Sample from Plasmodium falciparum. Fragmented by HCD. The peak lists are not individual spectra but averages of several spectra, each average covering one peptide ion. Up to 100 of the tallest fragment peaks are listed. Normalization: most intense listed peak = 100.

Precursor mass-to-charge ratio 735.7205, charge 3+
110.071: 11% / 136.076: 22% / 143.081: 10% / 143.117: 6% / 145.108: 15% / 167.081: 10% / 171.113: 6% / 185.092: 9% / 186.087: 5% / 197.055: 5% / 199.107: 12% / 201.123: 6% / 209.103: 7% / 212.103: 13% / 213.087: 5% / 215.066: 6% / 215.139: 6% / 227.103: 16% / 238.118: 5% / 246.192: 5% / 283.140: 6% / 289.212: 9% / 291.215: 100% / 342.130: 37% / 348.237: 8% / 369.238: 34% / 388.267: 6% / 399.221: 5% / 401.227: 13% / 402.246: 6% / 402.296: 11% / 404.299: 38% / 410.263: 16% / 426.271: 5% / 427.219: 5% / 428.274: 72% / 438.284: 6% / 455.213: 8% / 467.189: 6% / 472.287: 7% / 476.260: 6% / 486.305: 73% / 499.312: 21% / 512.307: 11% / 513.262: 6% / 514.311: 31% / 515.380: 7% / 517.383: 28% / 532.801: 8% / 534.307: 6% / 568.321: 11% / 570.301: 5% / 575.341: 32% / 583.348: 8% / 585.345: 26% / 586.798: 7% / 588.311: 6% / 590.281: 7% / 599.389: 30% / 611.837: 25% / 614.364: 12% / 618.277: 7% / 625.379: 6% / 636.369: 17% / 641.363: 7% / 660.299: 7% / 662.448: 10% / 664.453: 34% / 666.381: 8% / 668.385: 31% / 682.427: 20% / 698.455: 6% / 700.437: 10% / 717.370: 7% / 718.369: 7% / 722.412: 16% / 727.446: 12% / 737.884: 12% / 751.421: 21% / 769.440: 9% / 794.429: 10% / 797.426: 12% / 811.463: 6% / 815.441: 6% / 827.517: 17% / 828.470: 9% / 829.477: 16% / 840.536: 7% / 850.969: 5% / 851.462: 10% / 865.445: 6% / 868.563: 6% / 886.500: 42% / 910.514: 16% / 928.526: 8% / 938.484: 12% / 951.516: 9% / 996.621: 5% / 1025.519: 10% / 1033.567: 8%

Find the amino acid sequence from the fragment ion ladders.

For the precursor at m/z 735.7205 in charge state 3+, the neutral mass is 2204.140 Da.

Take water plus a proton (19.018) as the start and read the y series from the C-terminus:
y1 291.215: +272.197 = K(+144.10)
y2 428.274: +137.059 = H
y3 575.341: +147.067 = F
y4 722.412: +147.071 = F
y5 851.462: +129.050 = E
y6 938.484: +87.022 = S
y7 1025.519: +87.035 = S
Step from the last y ion to MH+: 1179.63 = a gap, left open

In the b series, reading runs from the N-terminus and begins at a proton (1.007):
b ion 486.305: +485.298 = a gap, left open
b ion 599.389: +113.084 = L/I
b ion 700.437: +101.048 = T
b ion 829.477: +129.040 = E
b ion 886.500: +57.023 = G
b ion 1033.567: +147.067 = F

b 1033.567 plus y 1025.519 differs from the neutral mass plus two protons by 147.07 = F

From these steps alone: [gap 485.298]LTEGFFSSEFFHK[iTRAQ4plex]. Mass does not tell L from I, so L stands for either.

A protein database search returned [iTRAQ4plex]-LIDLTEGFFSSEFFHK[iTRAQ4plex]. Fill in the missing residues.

[iTRAQ4plex]-LID weighs 485.297, for the gap of 485.298.
Calculated mass 2204.140 Da; observed 2204.140 Da.

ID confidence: 0.99
Annotated peaks:
110.071,imm H
145.108,tag ion
291.215,y1
410.263,y2-H2O
428.274,y2
486.305,b3
513.262,y7^2
575.341,y3
586.798,y8^2
599.389,b4
682.427,b5-H2O
700.437,b5
722.412,y4
811.463,b6-H2O
829.477,b6
851.462,y5
886.500,b7
938.484,y6
1025.519,y7
1033.567,b8